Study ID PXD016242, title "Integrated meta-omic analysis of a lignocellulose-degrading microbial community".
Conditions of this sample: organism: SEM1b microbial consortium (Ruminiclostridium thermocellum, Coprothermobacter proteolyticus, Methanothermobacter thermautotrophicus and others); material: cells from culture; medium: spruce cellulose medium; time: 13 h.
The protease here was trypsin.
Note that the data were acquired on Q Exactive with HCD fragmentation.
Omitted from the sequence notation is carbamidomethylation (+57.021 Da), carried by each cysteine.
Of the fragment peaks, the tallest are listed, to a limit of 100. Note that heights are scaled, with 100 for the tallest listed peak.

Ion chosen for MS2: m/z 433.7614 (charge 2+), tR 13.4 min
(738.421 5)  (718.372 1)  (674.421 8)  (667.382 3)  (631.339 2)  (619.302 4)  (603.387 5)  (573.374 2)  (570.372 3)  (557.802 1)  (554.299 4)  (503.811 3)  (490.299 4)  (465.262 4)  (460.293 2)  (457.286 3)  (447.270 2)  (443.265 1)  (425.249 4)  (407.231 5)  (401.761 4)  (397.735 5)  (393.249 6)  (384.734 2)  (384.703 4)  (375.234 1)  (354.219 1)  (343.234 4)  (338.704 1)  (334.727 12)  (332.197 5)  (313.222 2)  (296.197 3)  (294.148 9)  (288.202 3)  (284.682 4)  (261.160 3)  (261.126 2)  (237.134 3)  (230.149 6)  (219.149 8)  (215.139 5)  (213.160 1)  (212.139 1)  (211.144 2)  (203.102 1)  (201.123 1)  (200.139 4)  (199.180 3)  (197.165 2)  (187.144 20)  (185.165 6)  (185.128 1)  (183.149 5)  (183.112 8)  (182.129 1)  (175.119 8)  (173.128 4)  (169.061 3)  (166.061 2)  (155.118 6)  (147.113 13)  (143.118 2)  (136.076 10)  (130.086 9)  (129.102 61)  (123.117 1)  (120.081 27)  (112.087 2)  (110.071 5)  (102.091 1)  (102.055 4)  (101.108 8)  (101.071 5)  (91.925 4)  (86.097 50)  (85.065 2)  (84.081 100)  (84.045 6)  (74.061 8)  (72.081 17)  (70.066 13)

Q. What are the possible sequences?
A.
1) KAIFLM[+15.9949]K	99%

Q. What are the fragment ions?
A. y1+ = 147.113 | y2+ = 294.148 | y3+ = 407.231 | y4+ = 554.299 | y5+ = 667.382 | y6+ = 738.421 | b2+ = 200.139 | b3+ = 313.222 | b4+ = 460.293 | b5+ = 573.374 | y1-H2O+ = 129.102 | y1-NH3+ = 130.086 | y2-CH4SO+ = 230.149 | y3-CH4SO+ = 343.234 | y4-CH4SO+ = 490.299 | y5-CH4SO+ = 603.387 | y6-CH4SO+ = 674.421 | b2-H2O+ = 182.129 | b2-NH3+ = 183.112 | b3-NH3+ = 296.197 | b4-NH3+ = 443.265 | a1+ = 101.108 | p-CH4SO++ = 401.761 | p-NH3++ = 425.249 | int. AIF = 332.197 | Imm-K-NH3 = 84.081 | Imm-L/I = 86.097 | Imm-F = 120.081

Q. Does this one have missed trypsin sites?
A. 1, after K1.